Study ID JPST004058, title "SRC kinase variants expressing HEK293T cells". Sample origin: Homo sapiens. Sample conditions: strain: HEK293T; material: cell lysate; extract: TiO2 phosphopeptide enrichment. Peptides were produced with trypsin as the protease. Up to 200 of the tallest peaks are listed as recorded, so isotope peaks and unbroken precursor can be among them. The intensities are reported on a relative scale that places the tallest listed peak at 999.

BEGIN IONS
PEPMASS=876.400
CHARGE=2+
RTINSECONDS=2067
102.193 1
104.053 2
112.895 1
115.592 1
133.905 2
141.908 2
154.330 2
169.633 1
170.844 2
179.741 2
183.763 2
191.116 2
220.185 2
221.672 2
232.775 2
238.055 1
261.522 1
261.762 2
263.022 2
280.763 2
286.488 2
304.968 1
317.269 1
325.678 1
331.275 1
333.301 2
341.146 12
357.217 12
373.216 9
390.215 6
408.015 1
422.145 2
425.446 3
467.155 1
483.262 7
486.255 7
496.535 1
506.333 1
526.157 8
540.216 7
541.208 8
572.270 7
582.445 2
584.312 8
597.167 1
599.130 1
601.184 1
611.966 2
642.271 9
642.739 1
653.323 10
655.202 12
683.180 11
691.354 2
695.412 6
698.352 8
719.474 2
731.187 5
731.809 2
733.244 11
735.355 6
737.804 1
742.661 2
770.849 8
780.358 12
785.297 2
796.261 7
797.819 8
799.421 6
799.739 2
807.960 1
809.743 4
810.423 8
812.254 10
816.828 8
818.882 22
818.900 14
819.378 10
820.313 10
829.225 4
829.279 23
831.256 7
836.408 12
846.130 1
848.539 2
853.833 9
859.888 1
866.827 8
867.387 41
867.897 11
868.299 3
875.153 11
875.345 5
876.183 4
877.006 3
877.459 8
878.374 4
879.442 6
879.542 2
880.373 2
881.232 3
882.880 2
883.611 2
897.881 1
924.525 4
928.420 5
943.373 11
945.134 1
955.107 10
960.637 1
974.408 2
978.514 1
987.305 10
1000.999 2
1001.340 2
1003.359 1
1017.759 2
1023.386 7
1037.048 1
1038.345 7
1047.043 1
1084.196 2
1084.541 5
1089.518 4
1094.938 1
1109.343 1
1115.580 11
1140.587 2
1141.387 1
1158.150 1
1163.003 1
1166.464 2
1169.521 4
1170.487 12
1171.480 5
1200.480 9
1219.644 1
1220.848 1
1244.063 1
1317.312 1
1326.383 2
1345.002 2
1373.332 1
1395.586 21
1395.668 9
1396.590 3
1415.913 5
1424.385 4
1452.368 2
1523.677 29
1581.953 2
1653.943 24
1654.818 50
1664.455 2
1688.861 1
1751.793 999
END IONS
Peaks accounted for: y6 (829.28), y11 (1395.59), y12 +K (1523.68), y13^2 +L (818.88), b3 +DLK (357.22), y6-17 (812.25), precursor-18^2 (867.39), precursor (1751.79), y13^2 13C (819.38), y11 13C (1396.59)
Best match: DLKPENILC(+57.02)ES(+79.97)PEK
Confidence in the match: 0.90
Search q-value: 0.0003; Order not shown by the fragments: P4-L8, C9-K14